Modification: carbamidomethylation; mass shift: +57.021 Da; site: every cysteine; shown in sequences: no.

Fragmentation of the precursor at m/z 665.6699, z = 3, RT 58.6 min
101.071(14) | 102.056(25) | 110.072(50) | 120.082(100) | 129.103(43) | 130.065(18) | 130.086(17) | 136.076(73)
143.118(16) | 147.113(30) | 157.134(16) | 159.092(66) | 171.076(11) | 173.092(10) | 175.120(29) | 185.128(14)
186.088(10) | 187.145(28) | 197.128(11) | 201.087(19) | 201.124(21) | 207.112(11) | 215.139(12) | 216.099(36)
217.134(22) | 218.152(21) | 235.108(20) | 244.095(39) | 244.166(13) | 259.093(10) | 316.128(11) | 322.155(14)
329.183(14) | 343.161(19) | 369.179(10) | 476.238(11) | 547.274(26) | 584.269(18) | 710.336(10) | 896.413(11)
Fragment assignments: {"147.113": "y1", "218.152": "y2", "476.238": "y4", "547.274": "y5", "710.336": "y6", "896.413": "y7", "244.095": "b2", "343.161": "b3", "129.103": "y1-H2O", "130.086": "y1-NH3", "201.124": "y2-NH3", "329.183": "y3-H2O", "584.269": "b6-H2O", "216.099": "a2", "157.134": "int. AI-CO", "173.092": "int. AE-CO", "185.128": "int. AI", "201.087": "int. AE", "207.112": "int. YA-CO", "235.108": "int. YA", "259.093": "int. EE", "316.128": "int. EW", "102.056": "imm E", "136.076": "imm Y", "159.092": "imm W"}
Leading candidate: NEVTSAIAALEWYAEEAK
Estimated confidence: fairly high, 90%
Formula: C89H135N21O31 | Calculated monoisotopic mass: 1993.9633 Da | Matched intensity: 62% | Precursor neutral mass: 1993.988 Da | Order taken from the database: N1-E2, T4-E11

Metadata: Species listed for the study: Rattus norvegicus and Clonorchis sinensis. Conditions of this sample: time: adult stage. Protein cleavage by trypsin. The experiment used LTQ Orbitrap Elite as its mass spectrometer.